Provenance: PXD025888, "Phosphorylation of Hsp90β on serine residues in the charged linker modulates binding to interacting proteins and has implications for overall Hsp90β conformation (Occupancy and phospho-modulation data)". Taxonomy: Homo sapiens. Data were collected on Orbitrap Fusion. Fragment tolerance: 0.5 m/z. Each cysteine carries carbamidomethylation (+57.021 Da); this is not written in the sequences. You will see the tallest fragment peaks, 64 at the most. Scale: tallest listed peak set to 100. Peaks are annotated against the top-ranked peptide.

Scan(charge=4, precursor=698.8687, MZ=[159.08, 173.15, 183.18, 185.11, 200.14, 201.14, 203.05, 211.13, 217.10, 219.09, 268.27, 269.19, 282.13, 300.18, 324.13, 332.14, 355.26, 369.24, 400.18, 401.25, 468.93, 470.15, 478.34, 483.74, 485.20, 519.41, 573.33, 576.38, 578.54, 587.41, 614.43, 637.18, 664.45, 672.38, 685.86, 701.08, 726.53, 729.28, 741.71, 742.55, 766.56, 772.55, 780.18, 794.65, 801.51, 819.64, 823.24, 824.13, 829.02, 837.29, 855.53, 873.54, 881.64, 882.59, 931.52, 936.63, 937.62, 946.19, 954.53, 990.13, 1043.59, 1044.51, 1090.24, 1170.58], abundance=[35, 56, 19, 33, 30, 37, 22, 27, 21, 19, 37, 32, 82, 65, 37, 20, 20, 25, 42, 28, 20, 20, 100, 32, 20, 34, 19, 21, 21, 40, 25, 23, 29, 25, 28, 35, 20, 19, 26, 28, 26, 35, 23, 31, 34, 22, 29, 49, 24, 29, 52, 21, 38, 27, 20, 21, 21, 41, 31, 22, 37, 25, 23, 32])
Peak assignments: {"y2": 268.27, "y4": 478.34, "y6": 664.45, "y7": 801.51, "y9": 1043.59, "y20+++": 741.71, "b11++": 587.41, "b12++": 637.18, "b13++": 672.38, "b14++": 701.08, "b21+++": 772.55, "y5-NH3": 576.38, "imm. W": 159.08, "y9 13C": 1044.51}
Top hit: K[+8.0142]TVAYHEAGHAVAGWYLEHADPLLK[+8.0142] - firm
Modified residues: a heavy SILAC label on K1 and a heavy SILAC label on K25
Share of listed intensity explained: 25%
Backbone bonds with an ion: 10 of 24
Source protein: Mitochondrial inner membrane m-AAA protease component AFG3L2 (AFG3L2, Q9Y4W6)
Location: 569-593